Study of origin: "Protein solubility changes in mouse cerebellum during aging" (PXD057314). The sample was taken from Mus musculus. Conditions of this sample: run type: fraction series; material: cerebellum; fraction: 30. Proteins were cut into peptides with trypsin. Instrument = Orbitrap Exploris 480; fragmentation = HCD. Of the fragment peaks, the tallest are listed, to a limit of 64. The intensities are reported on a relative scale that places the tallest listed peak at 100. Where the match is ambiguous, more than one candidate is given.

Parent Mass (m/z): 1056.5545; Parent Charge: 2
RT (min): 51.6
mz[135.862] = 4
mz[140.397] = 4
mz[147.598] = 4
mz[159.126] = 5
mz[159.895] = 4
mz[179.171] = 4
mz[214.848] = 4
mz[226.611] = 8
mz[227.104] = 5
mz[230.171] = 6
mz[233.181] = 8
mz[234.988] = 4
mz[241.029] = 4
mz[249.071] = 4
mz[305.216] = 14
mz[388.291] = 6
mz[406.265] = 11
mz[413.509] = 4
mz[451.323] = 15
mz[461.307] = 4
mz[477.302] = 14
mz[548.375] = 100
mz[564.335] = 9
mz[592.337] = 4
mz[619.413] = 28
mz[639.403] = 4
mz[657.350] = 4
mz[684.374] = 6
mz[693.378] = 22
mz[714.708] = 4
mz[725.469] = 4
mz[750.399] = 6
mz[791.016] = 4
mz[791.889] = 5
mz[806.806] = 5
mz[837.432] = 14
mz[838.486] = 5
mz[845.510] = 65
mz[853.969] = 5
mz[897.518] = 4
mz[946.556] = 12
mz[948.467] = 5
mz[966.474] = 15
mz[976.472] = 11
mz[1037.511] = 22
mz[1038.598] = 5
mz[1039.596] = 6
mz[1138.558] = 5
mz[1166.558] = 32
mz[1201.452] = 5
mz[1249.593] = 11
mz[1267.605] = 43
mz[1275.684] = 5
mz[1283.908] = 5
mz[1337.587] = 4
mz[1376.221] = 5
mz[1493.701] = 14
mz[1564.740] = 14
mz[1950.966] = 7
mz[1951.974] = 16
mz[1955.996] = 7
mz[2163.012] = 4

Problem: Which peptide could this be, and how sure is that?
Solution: {"[+304.2071]-TASEGSEAETPEAPK[+304.2071]": "99%"}

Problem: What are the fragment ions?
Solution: 451.323 -> y1 +K[+304.2071] | 548.375 -> y2 +P | 619.413 -> y3 +A | 845.510 -> y5 +PE | 946.556 -> y6 +T | 1275.684 -> y9 +EAE | 406.265 -> b1 +[+304.2071]-T | 477.302 -> b2 +A | 564.335 -> b3 +S | 693.378 -> b4 +E | 750.399 -> b5 +G | 837.432 -> b6 +S | 966.474 -> b7 +E | 1037.511 -> b8 +A | 1166.558 -> b9 +E | 1267.605 -> b10 +T | 1493.701 -> b12 +PE | 1564.740 -> b13 +A | 948.467 -> b7-H2O | 1249.593 -> b10-H2O | 1138.558 -> a9 | 227.104 -> internal PE | 305.216 -> whole tag

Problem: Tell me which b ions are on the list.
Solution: b1, b2, b3, b4, b5, b6, b7, b8, b9, b10, b12 and b13.

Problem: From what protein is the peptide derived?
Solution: La-related protein 7 (Larp7, Q05CL8), residues 251 to 265.

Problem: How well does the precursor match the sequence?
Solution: Theoretical m/z = 1056.5512, thus error = +3.1 ppm.